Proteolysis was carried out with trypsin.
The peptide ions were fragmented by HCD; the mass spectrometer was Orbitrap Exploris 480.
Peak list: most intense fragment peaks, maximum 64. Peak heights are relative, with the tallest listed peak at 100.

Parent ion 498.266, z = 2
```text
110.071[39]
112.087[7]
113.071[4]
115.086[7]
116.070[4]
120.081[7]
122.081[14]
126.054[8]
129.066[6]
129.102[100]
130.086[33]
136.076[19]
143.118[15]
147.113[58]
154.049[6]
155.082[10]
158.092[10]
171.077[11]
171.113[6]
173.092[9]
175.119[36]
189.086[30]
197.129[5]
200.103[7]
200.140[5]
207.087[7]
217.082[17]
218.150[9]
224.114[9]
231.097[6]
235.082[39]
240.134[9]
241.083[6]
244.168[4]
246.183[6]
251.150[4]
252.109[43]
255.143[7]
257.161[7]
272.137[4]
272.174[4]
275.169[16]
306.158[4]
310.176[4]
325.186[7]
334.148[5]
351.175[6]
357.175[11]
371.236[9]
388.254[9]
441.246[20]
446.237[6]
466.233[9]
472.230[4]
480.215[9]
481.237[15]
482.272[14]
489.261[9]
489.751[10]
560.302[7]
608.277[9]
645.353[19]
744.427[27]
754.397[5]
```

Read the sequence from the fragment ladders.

Precursor at m/z 498.266 and 2+, hence neutral mass 994.517 Da.

y ladder as read from the C-terminus, with water plus a proton (19.018) as the base:
y1 147.113: +128.095 = K
y2 218.150: +71.037 = A
y3 275.169: +57.019 = G
y4 388.254: +113.085 = L/I
y6 645.353: +257.099 = a gap consistent with A + W, or C(+57.02) + P, or E + Q
y7 744.427: +99.074 = V
Remainder from the last y ion to MH+: 251.10 = a gap consistent with H + N

The b-ion series, read from the N-terminus, with a start of 1.007 (one proton):
b2 252.109: +251.102 = a gap consistent with H + N
b3 351.175: +99.066 = V
b4 480.215: +129.040 = E
b5 608.277: +128.062 = Q

From these steps alone: <251.102>VEQLGAK. Read L as L or I.

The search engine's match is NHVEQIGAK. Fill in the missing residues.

NH weighs 251.102, for the gap of 251.102.
Its calculated mass is 994.520 Da, and the precursor gives 994.517.

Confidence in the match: 99%
Assignments:
129.102 y1-18
147.113 y1
252.109 b2
110.071 Imm-H
235.082 b2-17
130.086 y1-17
744.427 y7
441.246 y8^2+
645.353 y6
275.169 y3
143.118 internal IG-28
357.175 internal VEQ
489.751 precursor-17^2+
489.261 precursor-18^2+
224.114 a2
218.150 y2
388.254 y4
371.236 y4-17
480.215 b4
608.277 b5
257.161 y3-18
171.113 internal IG
351.175 b3
129.066 internal GA
200.140 y2-18
334.148 b3-17